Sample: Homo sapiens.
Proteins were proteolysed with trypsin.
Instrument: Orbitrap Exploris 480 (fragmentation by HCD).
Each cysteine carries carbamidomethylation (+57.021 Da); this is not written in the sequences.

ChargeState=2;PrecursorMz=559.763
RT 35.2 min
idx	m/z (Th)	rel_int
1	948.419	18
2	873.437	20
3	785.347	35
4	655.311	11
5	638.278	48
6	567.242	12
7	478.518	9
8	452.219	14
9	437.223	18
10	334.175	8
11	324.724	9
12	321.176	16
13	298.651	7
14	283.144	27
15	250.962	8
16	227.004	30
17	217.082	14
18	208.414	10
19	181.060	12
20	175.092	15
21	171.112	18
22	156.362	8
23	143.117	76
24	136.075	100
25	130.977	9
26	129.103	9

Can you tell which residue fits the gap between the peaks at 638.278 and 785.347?
The observed gap, 147.069, agrees with the residue mass of phenylalanine (F), 147.068.

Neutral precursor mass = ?
1117.511 Da = 2 × (m/z − 1.00728).

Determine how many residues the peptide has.
Its length is 10 residues.

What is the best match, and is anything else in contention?
GIYFADMSSK, probability 99%

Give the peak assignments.
136.08: imm(Y); 143.12: a2; 638.28: y6; 785.35: y7; 171.11: b2; 321.18: y3; 452.22: y4; 567.24: y5; 129.10: y1-H2O; 334.18: b3